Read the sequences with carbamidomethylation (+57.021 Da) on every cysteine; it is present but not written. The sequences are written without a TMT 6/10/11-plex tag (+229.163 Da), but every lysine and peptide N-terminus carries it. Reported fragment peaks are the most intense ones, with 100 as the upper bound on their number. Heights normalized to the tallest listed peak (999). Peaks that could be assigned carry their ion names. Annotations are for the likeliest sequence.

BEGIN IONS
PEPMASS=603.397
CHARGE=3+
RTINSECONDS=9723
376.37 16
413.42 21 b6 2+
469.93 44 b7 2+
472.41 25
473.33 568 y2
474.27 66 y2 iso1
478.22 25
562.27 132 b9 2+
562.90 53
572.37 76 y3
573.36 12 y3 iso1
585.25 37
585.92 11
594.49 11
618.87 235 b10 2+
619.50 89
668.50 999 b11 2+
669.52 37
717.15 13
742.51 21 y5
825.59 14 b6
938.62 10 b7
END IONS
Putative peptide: GVVNLLLQGLVPK (99%)
Modified residues: only the fixed ones; Molecular formula: C79[13C]8H152N18[15N]2O20; Monoisotopic mass: 1807.1701 Da; Cleavages seen: 6 of 12; From protein: Sorting nexin-19 (SNX19, Q92543); Protein positions: 214-226; Observed mass: 1807.169 Da

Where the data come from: The sample is from Homo sapiens. Chemoproteomic target identification for a tau-aggregate clearing compound: SH-SY5Y cells were treated with photoaffinity/alkyne probe compounds with or without excess competitor compound, and probe-labelled proteins were enriched and quantified by TMT multiplexing. The study aims to find the protein targets (e.g. ER thioredoxin-domain proteins) that mediate tau aggregate clearance. Sample conditions: strain: SH-SY5Y; material: cell lysate; extract: streptavidin enrichment of probe-labelled proteins. Cleavage enzyme: trypsin. The instrument was Orbitrap Fusion Lumos, and the fragmentation method was CID. Fragments were measured at unit resolution, so match them within 0.5 m/z.